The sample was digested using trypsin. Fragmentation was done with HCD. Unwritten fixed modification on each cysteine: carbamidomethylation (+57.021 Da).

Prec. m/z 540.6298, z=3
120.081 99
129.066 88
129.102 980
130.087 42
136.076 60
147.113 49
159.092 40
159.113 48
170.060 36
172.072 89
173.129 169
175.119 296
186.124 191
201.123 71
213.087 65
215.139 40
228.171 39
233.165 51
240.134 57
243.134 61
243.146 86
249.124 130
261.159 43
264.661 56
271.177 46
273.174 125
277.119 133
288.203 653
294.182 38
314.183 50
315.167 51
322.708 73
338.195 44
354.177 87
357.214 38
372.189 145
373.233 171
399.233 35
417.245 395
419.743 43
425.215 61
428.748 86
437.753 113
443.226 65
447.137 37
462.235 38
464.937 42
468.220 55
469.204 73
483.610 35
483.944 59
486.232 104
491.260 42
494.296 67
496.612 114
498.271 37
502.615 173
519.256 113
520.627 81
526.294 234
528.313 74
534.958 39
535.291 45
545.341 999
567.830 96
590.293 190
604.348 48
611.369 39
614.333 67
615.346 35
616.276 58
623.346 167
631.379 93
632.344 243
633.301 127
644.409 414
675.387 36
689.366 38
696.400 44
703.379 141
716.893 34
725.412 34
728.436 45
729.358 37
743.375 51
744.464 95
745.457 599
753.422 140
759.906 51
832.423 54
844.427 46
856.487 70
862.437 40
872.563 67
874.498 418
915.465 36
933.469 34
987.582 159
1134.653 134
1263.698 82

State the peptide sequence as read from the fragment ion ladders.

Precursor m/z = 540.6298, charge = 3+, neutral mass = 1618.868 Da.

y series | from C-terminus | start H2O + H+ (19.018):
y1 175.119: +156.101 = R
y2 288.203: +113.084 = L/I
y3 417.245: +129.042 = E
y4 545.341: +128.096 = K
y5 644.409: +99.068 = V
y6 745.457: +101.048 = T
y7 874.498: +129.041 = E
y8 987.582: +113.084 = L/I
y9 1134.653: +147.071 = F
y10 1263.698: +129.045 = E
From the last y ion to the intact peptide (MH+): 356.18 = a stretch that the mass alone does not identify

b-ion ladder, read starting at the N-terminus, from a single proton (1.007):
b2 172.072: +171.065 = tentatively G + N, order unknown
b? 486.232: +314.160 = tentatively K + W, order unknown
b? 633.301: +147.069 = F

The complement of y 1263.698 lies 185.11 from b 172.072: tentatively G + K, order unknown

What the steps support is {171.065}{185.11}EFLETVKELR; they leave the rest open. L is written for L/I.

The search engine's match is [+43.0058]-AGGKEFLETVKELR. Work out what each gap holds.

171.065: [+43.0058]-AG, 171.064 by calculation
185.11: GK, 185.116 by calculation
The whole peptide comes to 1618.868 Da, against 1618.868 measured.

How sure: firm
Fragment assignments: 120.081: F immonium, 172.072: b2, 173.129: internal TV-28, 175.119: y1, 186.124: internal GK, 201.123: internal TV, 215.139: internal LE-28, 228.171: internal VK, 233.165: internal FL-28, 243.134: internal LE, 243.146: internal GGK, 249.124: internal EF-28, 261.159: internal FL, 264.661: y4-17^2, 271.177: y2-17, 273.174: y4^2, 277.119: internal EF, 288.203: y2, 315.167: internal GKE, 322.708: y5^2, 357.214: internal VKE, 372.189: internal GGKE, 373.233: y6^2, 399.233: y3-18, 417.245: y3, 428.748: y7-18^2, 437.753: y7^2, 462.235: internal GKEF, 468.220: b5-18, 469.204: b5-17, 483.610: y12^3, 483.944: y12^3+i, 486.232: b5, 494.296: y8^2, 502.615: y13^3, 528.313: y4-17, 534.958: precursor-17^3, 535.291: precursor-17^3+i, 545.341: y4, 567.830: y9^2, 616.276: b6-17, 623.346: y10-18^2, 633.301: b6, 644.409: y5, 696.400: y11^2, 728.436: y6-17, 729.358: b7-17, 745.457: y6, 753.422: y13^2, 856.487: y7-18, 874.498: y7, 987.582: y8, 1134.653: y9, 1263.698: y10